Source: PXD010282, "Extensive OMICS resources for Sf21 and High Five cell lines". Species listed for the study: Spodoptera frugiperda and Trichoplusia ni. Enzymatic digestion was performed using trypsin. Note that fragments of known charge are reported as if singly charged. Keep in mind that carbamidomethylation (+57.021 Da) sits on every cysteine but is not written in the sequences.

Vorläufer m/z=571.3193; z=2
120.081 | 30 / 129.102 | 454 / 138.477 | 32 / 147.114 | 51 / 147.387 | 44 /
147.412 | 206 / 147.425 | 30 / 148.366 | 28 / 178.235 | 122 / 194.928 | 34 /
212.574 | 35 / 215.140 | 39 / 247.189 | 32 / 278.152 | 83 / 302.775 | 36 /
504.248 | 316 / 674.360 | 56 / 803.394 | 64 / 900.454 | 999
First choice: KIPEAVPEMK
Probability: 99%
Competing matches: nothing close
Modified residues: none | Mass error: +2.4 ppm | Matched intensity: 75% | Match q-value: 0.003 | Source protein: Proteasome-associated protein ECM29 homolog (LOC113495072, A0A7E5VME0) | Order not shown by the fragments: K1-I2, A5-V6, P7-E8
Identified fragments: 900.454 y8, 129.102 y1-H2O, 504.248 y4, 278.152 y2, 803.394 y7, 674.360 y6, 147.114 y1